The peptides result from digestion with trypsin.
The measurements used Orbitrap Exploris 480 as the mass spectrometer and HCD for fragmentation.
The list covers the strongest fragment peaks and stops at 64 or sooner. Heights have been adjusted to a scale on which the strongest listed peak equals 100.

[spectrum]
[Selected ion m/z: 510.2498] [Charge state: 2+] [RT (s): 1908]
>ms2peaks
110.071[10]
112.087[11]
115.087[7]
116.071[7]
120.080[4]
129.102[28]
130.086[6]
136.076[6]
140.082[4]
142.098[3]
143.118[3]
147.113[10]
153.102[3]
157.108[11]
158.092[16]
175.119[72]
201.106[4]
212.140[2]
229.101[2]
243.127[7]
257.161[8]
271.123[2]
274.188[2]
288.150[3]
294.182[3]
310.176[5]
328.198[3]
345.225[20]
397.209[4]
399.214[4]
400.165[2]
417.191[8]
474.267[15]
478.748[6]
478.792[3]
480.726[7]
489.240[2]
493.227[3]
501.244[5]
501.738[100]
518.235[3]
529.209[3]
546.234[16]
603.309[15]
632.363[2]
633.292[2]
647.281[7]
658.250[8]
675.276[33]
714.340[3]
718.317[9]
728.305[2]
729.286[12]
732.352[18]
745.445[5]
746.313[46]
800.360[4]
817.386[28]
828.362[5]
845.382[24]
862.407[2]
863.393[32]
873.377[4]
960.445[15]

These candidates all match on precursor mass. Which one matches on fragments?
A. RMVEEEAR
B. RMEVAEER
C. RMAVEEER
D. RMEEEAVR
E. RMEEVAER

D

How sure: 0.99
Explained peaks: [(175.119, "y1+"), (274.188, "y2+"), (345.225, "y3+"), (474.267, "y4+"), (603.309, "y5+"), (732.352, "y6+"), (863.393, "y7+"), (288.150, "b2+"), (417.191, "b3+"), (546.234, "b4+"), (675.276, "b5+"), (746.313, "b6+"), (845.382, "b7+"), (157.108, "y1-H2O+"), (158.092, "y1-NH3+"), (257.161, "y2-NH3+"), (328.198, "y3-NH3+"), (714.340, "y6-H2O+"), (271.123, "b2-NH3+"), (400.165, "b3-NH3+"), (529.209, "b4-NH3+"), (658.250, "b5-NH3+"), (728.305, "b6-H2O+"), (729.286, "b6-NH3+"), (828.362, "b7-NH3+"), (518.235, "a4+"), (647.281, "a5+"), (718.317, "a6+"), (817.386, "a7+"), (501.244, "precursor-H2O++"), (501.738, "precursor-NH3++"), (112.087, "imm R-NH3")]